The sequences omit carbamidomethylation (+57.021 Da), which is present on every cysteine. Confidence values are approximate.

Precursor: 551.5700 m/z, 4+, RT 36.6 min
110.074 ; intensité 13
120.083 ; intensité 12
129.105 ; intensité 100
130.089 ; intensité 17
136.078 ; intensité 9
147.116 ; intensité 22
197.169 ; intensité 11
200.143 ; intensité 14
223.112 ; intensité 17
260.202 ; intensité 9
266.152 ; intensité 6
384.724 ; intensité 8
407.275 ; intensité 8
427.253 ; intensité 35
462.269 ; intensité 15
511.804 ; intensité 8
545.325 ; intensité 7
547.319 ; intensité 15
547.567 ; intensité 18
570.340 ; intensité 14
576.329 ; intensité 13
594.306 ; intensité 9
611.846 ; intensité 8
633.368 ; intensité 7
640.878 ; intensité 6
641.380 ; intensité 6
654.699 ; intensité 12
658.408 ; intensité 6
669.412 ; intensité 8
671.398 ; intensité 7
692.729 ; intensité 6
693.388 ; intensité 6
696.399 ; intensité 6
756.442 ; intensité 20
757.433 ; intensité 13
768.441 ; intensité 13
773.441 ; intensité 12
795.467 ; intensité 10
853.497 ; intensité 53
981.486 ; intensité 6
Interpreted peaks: 147.116 -> y1 +K | 260.202 -> y2 +I | 407.275 -> y3 +F | 570.340 -> y4 +Y | 669.412 -> y5 +V | 756.442 -> y6 +S | 853.497 -> y7 +P | 427.253 -> y7^2 | 129.105 -> y1-H2O | 130.089 -> y1-NH3 | 671.398 -> b6-NH3 | 200.143 -> int. AK | 594.306 -> int. PSVYF | 110.074 -> imm. H | 120.083 -> imm. F | 136.078 -> imm. Y
Assignment: RTGIFIHQVVAKPSVYFIK
Confidence in the match: 0.90
Formula: C106H167N27O24
Calculated monoisotopic mass: 2202.2677 Da
Error: -7.6 ppm
Residues the ladder does not order: R1-K12

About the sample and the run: The biological source of the sample is Homo sapiens. Proteins were cut into peptides with trypsin. Peptide fragmentation: HCD.